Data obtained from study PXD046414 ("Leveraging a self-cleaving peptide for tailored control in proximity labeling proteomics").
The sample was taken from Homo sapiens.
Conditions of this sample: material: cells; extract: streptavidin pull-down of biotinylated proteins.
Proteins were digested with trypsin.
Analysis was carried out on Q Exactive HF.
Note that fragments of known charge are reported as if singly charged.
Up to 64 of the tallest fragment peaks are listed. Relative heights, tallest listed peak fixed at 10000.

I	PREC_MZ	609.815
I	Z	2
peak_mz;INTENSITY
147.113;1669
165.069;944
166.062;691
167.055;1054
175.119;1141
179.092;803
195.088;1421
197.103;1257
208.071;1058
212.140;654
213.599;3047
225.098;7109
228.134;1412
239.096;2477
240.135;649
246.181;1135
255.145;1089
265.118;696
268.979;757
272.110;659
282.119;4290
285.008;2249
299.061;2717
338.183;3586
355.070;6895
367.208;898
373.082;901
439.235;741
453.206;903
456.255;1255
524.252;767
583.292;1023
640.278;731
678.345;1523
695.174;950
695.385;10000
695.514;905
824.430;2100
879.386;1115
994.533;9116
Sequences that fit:
  SHGLEPAAPSPR (0.99)
Elemental formula: C52H83N17O17; Matched intensity: 50%; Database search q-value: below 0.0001; Protein: Proline-rich protein 12 (PRR12, Q9ULL5); Taxon: Homo sapiens; Neutral mass: 1217.615 Da
Matched peaks: 175.119 [y1], 195.088 [internal-HG], 197.103 [a2], 225.098 [b2], 240.135 [internal-PAA], 255.145 [y2-NH3], 282.119 [b3], 439.235 [y4-NH3], 456.255 [y4], 524.252 [b5], 695.385 [y7], 824.430 [y8], 994.533 [y10]